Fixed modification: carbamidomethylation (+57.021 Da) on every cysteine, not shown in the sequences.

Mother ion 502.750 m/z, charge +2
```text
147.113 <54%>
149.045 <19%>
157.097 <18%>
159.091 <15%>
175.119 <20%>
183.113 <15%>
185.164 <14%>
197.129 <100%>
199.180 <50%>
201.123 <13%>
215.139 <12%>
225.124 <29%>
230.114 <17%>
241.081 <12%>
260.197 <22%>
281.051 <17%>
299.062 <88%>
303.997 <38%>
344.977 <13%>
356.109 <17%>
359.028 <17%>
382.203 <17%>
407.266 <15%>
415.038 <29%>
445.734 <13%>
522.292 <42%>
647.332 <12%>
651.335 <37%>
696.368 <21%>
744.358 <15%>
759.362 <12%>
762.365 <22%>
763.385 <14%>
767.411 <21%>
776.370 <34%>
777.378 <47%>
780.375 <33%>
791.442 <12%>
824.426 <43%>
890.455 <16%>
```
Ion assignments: 147.113 (y1+ +K) | 260.197 (y2+ +I) | 407.266 (y3+ +F) | 522.292 (y4+ +D) | 651.335 (y5+ +E) | 241.081 (b2+ +[-17.0265]-QE)
Candidate sequences:
1) [-17.0265]-QELEDFIK, 0.99
Mods: cyclisation to pyroglutamate on the N-terminus
Elemental formula: C46H69N9O16
Bonds covered: 6 of 7
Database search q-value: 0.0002
Protein: Rab GTPase-binding effector protein 1 (RABEP1, F1MQH8)
Location: 579-586
Protein's organism: Bos taurus
Measured neutral mass: 1003.485 Da
Residues whose order the peaks leave open: Q1-E2

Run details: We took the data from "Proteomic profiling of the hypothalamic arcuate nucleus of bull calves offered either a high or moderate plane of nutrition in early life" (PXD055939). Sample from Bos taurus. Experimental condition: material: hypothalamic arcuate nucleus. Protein cleavage by trypsin. Precursors were fragmented using HCD; instrument: Q Exactive HF.